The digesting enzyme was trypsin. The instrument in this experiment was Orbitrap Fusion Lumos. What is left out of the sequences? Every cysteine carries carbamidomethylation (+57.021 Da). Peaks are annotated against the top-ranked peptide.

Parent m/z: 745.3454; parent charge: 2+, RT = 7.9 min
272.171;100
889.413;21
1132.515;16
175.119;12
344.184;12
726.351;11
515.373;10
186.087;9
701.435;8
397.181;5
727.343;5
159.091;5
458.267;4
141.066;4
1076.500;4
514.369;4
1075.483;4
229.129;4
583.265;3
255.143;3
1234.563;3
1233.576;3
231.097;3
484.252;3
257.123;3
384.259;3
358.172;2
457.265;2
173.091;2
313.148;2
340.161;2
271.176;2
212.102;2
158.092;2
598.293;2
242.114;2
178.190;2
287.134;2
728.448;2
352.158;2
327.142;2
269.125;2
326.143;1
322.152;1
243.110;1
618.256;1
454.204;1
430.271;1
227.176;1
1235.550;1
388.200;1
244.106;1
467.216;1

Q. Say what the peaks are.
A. 175.119 (y(1)+ +R) | 272.171 (y(2)+ +P) | 484.252 (y(4)+ +PD) | 598.293 (y(5)+ +N) | 726.351 (y(7)+ +GA) | 889.413 (y(8)+ +Y) | 1132.515 (y(10)+ +GW) | 186.087 (b(3)+ +GGA) | 257.123 (b(4)+ +A) | 358.172 (b(5)+ +T) | 255.143 (y(2)-NH3+) | 340.161 (b(5)-H2O+) | 397.181 (b(6)-H2O+) | 583.265 (b(7)-H2O+) | 158.092 (a(3)+) | 229.129 (a(4)+) | 173.091 (int(AT)) | 212.102 (int(NP)) | 243.110 (int(GAN)) | 244.106 (int(GW)) | 159.091 (Imm-W)

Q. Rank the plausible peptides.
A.
#1 GGAATGWYGANPDPR (high, 99%)

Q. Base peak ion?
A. Ion: y(2)+. m/z: 272.171. Corresponds to the last 2 residues (PR), charge 1+.

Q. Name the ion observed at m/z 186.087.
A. m/z 186.087 corresponds to b(3)+, i.e. the first 3 residues (GGA), charge 1+.